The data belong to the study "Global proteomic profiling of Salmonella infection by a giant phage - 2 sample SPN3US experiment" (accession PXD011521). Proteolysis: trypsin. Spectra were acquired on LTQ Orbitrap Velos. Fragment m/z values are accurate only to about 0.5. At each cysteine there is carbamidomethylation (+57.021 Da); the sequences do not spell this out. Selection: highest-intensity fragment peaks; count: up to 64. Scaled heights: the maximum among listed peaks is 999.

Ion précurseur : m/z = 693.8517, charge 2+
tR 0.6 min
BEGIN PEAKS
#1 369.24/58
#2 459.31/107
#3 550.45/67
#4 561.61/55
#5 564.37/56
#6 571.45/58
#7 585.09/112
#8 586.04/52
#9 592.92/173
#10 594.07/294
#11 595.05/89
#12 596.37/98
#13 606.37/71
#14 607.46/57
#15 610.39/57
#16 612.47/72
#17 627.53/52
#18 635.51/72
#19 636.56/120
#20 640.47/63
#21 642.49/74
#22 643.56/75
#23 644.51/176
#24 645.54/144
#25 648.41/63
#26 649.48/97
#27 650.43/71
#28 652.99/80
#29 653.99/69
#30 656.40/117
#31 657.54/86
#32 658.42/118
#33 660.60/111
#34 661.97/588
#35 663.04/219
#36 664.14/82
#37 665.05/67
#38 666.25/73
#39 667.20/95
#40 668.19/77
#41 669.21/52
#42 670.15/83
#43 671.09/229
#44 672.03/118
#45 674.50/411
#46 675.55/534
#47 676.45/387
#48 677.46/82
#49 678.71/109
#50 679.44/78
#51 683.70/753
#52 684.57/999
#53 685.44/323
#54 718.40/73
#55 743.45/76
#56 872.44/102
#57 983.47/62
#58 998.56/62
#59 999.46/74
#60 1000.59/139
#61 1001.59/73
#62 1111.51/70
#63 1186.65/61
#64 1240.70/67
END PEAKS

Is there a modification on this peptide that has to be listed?
Yes (oxidation on M7).

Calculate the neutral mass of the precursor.
The neutral mass is 1385.689 Da, from (m/z − 1.00728) × 2.

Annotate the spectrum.
459.31: y4, 596.37: y5 +H, 743.45: y6 +M[Oxidation], 872.44: y7 +E, 1000.59: y8 +Q, 550.45: y9^2 +V, 1186.65: y10 +S, 594.07: y10^2, 999.46: b9, 1240.70: b11 +QI, 983.47: y8-17, 369.24: b4-18, 684.57: p-18^2, 1001.59: y8+i

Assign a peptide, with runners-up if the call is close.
{"VTSVQEM[Oxidation]HAQIK": 0.99}

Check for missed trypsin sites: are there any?
Zero.

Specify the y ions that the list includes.
y4, y5, y6, y7, y8, y9 and y10.

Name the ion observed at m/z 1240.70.
The peak at m/z 1240.70 comes from b11, that is, the first 11 residues (VTSVQEMHAQI), charge 1+.

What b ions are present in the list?
b9 and b11.